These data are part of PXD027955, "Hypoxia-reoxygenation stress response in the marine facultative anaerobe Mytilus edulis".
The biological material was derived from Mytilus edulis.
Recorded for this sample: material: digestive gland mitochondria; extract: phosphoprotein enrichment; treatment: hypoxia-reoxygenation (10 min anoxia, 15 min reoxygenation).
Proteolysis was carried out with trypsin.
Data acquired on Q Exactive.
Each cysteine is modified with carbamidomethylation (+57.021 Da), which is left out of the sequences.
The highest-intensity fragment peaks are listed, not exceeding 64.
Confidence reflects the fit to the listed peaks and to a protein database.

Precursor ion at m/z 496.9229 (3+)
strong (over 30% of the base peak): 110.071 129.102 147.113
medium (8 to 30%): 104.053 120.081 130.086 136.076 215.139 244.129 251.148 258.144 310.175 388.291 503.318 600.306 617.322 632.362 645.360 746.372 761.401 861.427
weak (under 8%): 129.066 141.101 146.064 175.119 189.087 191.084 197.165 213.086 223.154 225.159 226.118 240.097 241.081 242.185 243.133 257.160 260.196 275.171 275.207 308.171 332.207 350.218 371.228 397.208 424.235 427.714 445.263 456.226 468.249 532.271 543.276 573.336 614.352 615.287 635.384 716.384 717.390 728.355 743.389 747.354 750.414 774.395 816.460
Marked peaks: y1+ (147.11), y2+ (260.20), y3+ (388.29), y4+ (503.32), y5+ (632.36), y6+ (761.40), b2+ (242.19), b3+ (371.23), b5+ (543.28), b7+ (728.36), b11++ (615.29), y1-H2O+ (129.10), y1-NH3+ (130.09), y5-H2O+ (614.35), y5-NH3++ (308.17), y6-H2O+ (743.39), b2-NH3+ (225.16)
Candidate: KLEGDGQEEDKIK
Match probability: 99%
Mods: none
Molecular formula: C62H105N17O25
Theoretical neutral mass: 1487.7468 Da
Intensity explained: 43%
Cleavages seen: 9 of 12
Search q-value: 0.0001
Protein: SUGT1 (MEDL_30194, A0A8S3S513)
Protein positions: 243-255
Species: Mytilus edulis
Residues whose order the peaks leave open: K1-L2, G4-D5, G6-Q7